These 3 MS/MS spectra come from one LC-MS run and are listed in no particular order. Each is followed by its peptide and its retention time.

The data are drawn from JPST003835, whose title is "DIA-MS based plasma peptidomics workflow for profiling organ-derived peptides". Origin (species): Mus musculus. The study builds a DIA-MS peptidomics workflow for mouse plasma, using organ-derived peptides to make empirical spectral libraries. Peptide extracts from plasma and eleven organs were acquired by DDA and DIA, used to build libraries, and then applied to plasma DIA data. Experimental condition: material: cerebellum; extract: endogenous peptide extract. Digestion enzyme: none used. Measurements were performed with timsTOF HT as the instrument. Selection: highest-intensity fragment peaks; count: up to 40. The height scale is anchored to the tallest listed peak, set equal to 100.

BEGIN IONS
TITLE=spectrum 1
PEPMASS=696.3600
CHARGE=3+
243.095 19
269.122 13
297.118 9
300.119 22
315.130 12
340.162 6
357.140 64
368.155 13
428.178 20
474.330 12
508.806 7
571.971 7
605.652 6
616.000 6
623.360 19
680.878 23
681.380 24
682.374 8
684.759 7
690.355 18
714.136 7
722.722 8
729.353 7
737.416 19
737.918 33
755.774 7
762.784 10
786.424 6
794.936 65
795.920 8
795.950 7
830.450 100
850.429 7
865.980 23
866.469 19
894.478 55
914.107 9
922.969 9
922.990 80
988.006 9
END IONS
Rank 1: [Acetyl]-AEGGAADLDTQRSDIATLLK, 99%
What each peak is: b2 (243.095), b3 (300.119), int EGGA (315.130), b4 (357.140), b5 (428.178), y4 (474.330), y9(2+) (508.806), y11(2+) (623.360), y12(2+) (680.878), y12(2+) M+1 (681.380), precursor-H2O(3+) (690.355), y13(2+) (737.416), y13(2+) M+1 (737.918), y14-NH3(2+) (786.424), y14(2+) (794.936), y15(2+) (830.450), y16(2+) (865.980), y17(2+) (894.478), y18(2+) (922.990)
Recorded at 35.5 min

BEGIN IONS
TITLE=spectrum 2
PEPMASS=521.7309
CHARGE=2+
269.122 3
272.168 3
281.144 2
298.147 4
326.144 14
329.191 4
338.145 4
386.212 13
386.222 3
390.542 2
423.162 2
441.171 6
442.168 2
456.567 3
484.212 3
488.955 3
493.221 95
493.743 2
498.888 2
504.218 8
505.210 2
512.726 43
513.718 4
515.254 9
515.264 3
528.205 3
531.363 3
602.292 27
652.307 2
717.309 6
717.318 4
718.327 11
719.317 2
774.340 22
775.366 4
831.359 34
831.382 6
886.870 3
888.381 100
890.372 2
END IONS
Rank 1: GPGGGDSEGGPR, 99%
What each peak is: b4 (269.122), y2 (272.168), b5 (326.144), y3 (329.191), y4 (386.212), b6-H2O (423.162), b6 (441.171), y11-H2O(2+) (484.212), y11(2+) (493.221), precursor-H2O(2+) (512.726), y5 (515.254), b7 (528.205), y6 (602.292), y7 (717.318), y8 (774.340), y9 (831.359), y10 (888.381)
Recorded at 5.0 min

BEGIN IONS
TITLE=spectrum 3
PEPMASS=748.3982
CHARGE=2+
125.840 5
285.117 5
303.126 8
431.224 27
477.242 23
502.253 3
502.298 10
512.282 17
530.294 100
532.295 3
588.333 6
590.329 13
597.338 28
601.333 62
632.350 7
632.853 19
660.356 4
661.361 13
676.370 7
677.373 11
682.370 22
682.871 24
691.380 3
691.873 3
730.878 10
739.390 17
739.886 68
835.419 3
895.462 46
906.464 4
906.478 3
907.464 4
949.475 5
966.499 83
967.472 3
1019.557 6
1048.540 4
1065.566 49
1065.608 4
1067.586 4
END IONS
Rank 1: SGSAKVAFSAIRSTN, 99%
What each peak is: b4-H2O (285.117), b4 (303.126), b5 (431.224), y4 (477.242), a6 (502.298), b6-H2O (512.282), b6 (530.294), b12(2+) (588.333), y5 (590.329), y11(2+) (597.338), b7 (601.333), y12(2+) (632.853), y6 (661.361), y13(2+) (676.370), b14(2+) (682.370), b14(2+) M+1 (682.871), precursor-H2O(2+) (739.390), precursor-NH3(2+) (739.886), b9 (835.419), y8 (895.462), b10 (906.464), b10 M+1 (907.464), y9-NH3 (949.475), y9 (966.499), b11 (1019.557), y10-NH3 (1048.540), y10 (1065.566)
Recorded at 16.0 min